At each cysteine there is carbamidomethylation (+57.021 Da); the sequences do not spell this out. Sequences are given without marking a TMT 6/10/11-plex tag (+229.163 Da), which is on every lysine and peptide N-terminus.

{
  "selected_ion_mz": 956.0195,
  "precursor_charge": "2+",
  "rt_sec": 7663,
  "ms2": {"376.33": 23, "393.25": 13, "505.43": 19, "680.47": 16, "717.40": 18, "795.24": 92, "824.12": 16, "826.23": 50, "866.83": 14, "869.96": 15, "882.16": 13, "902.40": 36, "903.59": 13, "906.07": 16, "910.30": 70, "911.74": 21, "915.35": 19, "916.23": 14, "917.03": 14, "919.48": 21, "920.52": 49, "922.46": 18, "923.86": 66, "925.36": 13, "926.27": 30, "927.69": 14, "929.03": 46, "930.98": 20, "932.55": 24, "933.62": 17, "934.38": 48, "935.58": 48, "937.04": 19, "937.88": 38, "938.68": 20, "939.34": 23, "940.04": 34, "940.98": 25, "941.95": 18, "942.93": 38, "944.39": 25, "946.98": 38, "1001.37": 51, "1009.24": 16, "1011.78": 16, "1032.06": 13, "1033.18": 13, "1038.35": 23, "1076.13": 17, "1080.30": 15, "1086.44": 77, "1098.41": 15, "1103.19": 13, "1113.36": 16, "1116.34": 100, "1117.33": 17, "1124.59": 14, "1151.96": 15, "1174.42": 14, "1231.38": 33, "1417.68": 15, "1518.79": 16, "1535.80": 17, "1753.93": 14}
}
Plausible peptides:
  YTWN[Deamidated]DVGQLVEK: 0.99
Modifications: deamidation on N4
Calculated monoisotopic mass: 1910.0191 Da
Bonds covered: 9 of 11
Protein match: Glycogen debranching enzyme (AGL, P35573)
Location: 192-203
Precursor neutral mass: 1910.024 Da
Peak labels:
ion	m/z
y_1	376.33
b_1	393.25
y_2	505.43
b_3	680.47
y_4	717.40
b_4	795.24
a_5	882.16
y_6	902.40
y_6 iso1	903.59
b_5	910.30
prec-H2O++	946.98
y_7	1001.37
b_6	1009.24
a_7	1038.35
y_8-H2O	1098.41
y_8	1116.34
y_8 iso1	1117.33
y_9	1231.38
y_10	1417.68
y_11	1518.79
b_11	1535.80

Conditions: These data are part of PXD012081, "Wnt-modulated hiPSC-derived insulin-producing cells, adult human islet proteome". Sample organism: Homo sapiens. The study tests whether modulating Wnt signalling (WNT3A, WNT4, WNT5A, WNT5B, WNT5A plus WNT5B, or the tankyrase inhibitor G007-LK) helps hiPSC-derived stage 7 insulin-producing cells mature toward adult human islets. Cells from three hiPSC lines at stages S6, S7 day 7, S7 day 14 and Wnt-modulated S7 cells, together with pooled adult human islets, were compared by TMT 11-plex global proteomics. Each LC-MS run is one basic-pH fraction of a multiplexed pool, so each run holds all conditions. Recorded for this sample: run type: fraction series; material: hiPSC-derived pancreatic endocrine cells and adult pancreatic islets (mixed in TMT pool); extract: basic pH reversed-phase peptide fraction. Digestion protease: trypsin. Mass spectrometer: Orbitrap Fusion. Fragmentation method: CID. Expect fragment mass errors of up to 0.5 m/z.